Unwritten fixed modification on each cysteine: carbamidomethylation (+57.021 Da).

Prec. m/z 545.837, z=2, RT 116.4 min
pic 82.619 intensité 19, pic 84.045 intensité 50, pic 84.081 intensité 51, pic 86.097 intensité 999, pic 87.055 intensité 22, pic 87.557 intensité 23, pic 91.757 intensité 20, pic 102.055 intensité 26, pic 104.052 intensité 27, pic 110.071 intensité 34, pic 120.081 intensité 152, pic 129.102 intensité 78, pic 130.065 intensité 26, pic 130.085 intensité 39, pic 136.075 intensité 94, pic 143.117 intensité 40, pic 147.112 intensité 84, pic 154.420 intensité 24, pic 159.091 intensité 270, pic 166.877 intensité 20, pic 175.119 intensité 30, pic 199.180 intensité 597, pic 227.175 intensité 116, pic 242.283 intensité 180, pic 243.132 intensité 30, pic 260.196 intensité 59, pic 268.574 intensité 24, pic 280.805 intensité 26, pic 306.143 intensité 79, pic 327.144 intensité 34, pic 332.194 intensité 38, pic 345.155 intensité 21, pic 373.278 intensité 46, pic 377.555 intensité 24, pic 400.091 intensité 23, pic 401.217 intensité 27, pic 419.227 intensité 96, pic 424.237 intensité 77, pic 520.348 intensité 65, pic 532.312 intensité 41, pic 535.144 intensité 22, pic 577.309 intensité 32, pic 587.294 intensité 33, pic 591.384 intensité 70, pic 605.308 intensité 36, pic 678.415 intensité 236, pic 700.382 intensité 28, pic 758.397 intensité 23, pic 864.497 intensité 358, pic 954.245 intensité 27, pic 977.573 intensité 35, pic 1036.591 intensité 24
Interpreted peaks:
L/I immonium 86.097
a2+ 199.180
y7+ 864.497
W immonium 159.091
y6+ 678.415
F immonium 120.081
b2+ 227.175
SAFL internal 419.227
y1+ 147.112
SAF internal 306.143
y1-H2O+ 129.102
y7-NH3++ 424.237
y5+ 591.384
y4+ 520.348
y2+ 260.196
K-NH3 immonium 84.081
y3+ 373.278
y1-NH3+ 130.085
AFL internal 332.194
y8+ 977.573
WSA-H2O internal 327.144
b6-H2O+ 700.382
WSA internal 345.155
Proposed peptides: {"LLWSAFLLK": 0.99}
Monoisotopic mass: 1089.6587 Da; Explained intensity: 78%; Protein match: YycO (BATR1942_18205, A0ABM5M314); Location: 210-218; Taxon: Bacillus atrophaeus; Residues the ladder does not order: none

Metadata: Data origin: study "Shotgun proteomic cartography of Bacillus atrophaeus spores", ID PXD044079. Species sampled: Bacillus atrophaeus ATCC 9372. Proteins were subjected to digestion with trypsin. The experiment used Q Exactive HF as its mass spectrometer.